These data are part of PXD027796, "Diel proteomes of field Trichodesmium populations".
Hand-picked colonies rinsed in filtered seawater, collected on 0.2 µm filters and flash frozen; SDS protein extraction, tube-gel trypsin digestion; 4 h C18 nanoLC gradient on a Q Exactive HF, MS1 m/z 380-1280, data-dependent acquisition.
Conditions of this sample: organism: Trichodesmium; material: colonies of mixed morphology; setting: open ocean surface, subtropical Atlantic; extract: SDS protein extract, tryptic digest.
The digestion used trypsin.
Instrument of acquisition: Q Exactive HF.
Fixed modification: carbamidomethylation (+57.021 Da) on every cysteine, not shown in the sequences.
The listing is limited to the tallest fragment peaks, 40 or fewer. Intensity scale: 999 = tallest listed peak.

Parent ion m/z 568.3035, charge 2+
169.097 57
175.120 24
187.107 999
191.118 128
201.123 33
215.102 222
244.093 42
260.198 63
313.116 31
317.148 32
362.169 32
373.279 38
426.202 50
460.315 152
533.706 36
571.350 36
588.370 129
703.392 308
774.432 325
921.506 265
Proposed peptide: DVFADQSLLK (confidence 99%)
Elemental formula: C51H82N12O17 | Calculated monoisotopic mass: 1134.5921 Da | Mass error: +0.3 ppm | Intensity explained: 88% | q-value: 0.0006 | Neutral mass: 1134.592 Da | Residues the ladder does not order: D1-V2, L9-K10
Interpreted peaks: y2 = 260.198; y3 = 373.279; y4 = 460.315; y5 = 588.370; y6 = 703.392; y7 = 774.432; y8 = 921.506; b2 = 215.102; b3 = 362.169; y5-NH3 = 571.350; a2 = 187.107; SL internal = 201.123; DQ internal = 244.093